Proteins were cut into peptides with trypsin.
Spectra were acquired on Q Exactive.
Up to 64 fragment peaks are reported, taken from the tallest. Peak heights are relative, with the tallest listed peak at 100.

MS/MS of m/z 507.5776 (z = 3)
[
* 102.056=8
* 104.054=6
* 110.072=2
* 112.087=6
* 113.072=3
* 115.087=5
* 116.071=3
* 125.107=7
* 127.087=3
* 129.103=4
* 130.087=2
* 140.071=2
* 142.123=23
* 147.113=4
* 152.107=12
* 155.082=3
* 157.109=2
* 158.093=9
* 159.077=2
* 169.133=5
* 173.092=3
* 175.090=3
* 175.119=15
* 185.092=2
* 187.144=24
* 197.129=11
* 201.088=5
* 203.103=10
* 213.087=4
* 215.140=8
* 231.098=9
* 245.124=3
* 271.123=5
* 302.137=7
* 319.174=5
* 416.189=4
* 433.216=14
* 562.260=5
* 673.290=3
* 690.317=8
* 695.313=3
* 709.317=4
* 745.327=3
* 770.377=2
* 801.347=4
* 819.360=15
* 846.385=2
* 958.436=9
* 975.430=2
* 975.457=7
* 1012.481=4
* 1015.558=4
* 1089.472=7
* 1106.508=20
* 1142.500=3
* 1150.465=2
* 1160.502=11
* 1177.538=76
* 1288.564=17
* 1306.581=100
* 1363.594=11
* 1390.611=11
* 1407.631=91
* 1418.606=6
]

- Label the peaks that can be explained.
  - 175.12: y1
- 319.17: y3
- 433.22: y4
- 562.26: y5
- 690.32: y6
- 819.36: y7
- 975.46: y8
- 1106.51: y9
- 1177.54: y10
- 1306.58: y11
- 1407.63: y12
- 215.14: b2
- 157.11: y1-H2O
- 158.09: y1-NH3
- 245.12: y2-NH3
- 416.19: y4-NH3
- 673.29: y6-NH3
- 801.35: y7-H2O
- 958.44: y8-NH3
- 1089.47: y9-NH3
- 1160.50: y10-NH3
- 1288.56: y11-H2O
- 1390.61: y12-NH3
- 695.31: y12-H2O^2
- 197.13: b2-H2O
- 187.14: a2
- 173.09: internal-EA-CO
- 201.09: internal-EA
- 203.10: internal-TE-CO
- 213.09: internal-TE-H2O
- 231.10: internal-TE
- 302.14: internal-TEA
- 102.06: immonium E
- 104.05: immonium M
- 112.09: immonium R-NH3

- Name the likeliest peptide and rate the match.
  LTEAMREQENGSR
Confidence in the match: 0.99

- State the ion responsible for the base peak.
  The peak at m/z 1306.581 is assigned to y11, which represents the last 11 residues (EAMREQENGSR), charge 1+.

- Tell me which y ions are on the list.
  y1, y3, y4, y5, y6, y7, y8, y9, y10, y11 and y12.